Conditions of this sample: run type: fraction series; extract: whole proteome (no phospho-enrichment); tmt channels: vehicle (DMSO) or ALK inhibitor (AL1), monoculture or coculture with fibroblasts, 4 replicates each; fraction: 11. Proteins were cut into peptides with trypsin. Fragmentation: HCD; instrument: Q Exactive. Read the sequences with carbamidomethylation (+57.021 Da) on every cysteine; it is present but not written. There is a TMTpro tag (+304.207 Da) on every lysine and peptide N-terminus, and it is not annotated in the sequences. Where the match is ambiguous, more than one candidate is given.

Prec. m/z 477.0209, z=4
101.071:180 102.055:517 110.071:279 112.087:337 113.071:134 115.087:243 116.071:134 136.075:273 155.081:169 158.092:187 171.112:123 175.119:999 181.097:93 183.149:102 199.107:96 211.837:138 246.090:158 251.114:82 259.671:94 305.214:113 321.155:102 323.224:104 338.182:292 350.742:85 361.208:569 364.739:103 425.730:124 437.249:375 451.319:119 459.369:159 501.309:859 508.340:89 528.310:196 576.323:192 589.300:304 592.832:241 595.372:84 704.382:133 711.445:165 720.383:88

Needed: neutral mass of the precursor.
1904.054 Da, which is the difference m/z − 1.00728 multiplied by 4.

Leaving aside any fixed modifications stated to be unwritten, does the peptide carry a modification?
Nope.

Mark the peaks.
m/z 101.07: imm Q
m/z 102.06: imm E
m/z 112.09: imm R-NH3
m/z 136.08: imm Y
m/z 155.08: internal GP
m/z 158.09: y1-NH3+
m/z 171.11: internal PT-CO
m/z 175.12: y1+
m/z 181.10: internal PT-H2O
m/z 199.11: internal PT
m/z 259.67: b2++
m/z 305.21: tag ion
m/z 321.16: y2-NH3+
m/z 338.18: y2+
m/z 361.21: y5++
m/z 364.74: b4++
m/z 425.73: y6++
m/z 437.25: y3+
m/z 501.31: b2-NH3+
m/z 528.31: b7++
m/z 576.32: y4-NH3+
m/z 589.30: y9++
m/z 592.83: b8++
m/z 704.38: y5-NH3+
m/z 711.45: b4-NH3+

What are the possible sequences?
RGPLPTEEQRVYR (near certain, 99%)

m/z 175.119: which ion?
m/z: 175.119 | Ion: y1+ | Description: the last residue (R), charge 1+

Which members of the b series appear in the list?
b2, b4, b7 and b8.